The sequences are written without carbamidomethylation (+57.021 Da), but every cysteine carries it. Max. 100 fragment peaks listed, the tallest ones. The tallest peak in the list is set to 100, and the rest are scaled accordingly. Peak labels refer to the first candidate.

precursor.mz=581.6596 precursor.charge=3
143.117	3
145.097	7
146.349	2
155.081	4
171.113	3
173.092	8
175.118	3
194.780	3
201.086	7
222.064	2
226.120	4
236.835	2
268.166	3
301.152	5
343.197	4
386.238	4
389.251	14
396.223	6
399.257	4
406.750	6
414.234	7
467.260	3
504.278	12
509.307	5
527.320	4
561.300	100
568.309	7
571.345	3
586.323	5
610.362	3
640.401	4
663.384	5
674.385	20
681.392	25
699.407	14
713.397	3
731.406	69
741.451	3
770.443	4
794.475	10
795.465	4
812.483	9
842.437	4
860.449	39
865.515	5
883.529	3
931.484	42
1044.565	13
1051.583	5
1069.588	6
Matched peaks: int. GI-CO at 143.117 | a2 at 145.097 | b2-H2O at 155.081 | int. GI at 171.113 | b2 at 173.092 | y1 at 175.118 | int. AE at 201.086 | b3-H2O at 226.120 | b4 at 301.152 | int. TAGI at 343.197 | a5 at 386.238 | y3 at 389.251 | b5-H2O at 396.223 | int. IATL at 399.257 | b5 at 414.234 | b6-H2O at 467.260 | y4 at 504.278 | y5 at 561.300 | b7-H2O at 568.309 | b7 at 586.323 | y6 at 674.385 | b8-H2O at 681.392 | b8 at 699.407 | y7-H2O at 713.397 | y7 at 731.406 | b9-H2O at 794.475 | b9 at 812.483 | y8-H2O at 842.437 | y8 at 860.449 | b10-H2O at 865.515 | b10 at 883.529 | y9 at 931.484 | y10 at 1044.565 | b12-H2O at 1051.583 | b12 at 1069.588
Best candidate: ATAGIATLLAEGIGDTIR (99%)
Modifications: none; Elemental formula: C75H131N21O26; Mass error: -0.3 ppm; Intensity explained: 90%; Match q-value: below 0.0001; From protein: 4-hydroxy-3-methylbut-2-en-1-yl diphosphate synthase (flavodoxin) (ispG, A0A0D8FYI6); Location: 222-239; Observed mass: 1741.957 Da; Order not fixed by the main ion series: A1-T2, A3-G4, A6-T7, T16-I17

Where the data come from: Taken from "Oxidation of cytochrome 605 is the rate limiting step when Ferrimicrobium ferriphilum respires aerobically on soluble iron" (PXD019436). The sample material stems from Ferrimicrobium acidiphilum DSM 19497. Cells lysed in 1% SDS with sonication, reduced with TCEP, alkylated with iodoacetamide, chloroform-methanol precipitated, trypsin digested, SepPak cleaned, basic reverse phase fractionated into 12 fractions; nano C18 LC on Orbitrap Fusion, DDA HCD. Conditions of this sample: strain: DSM 19497; material: cells. Digested with trypsin. Spectra were acquired by HCD fragmentation; the instrument was Orbitrap Fusion.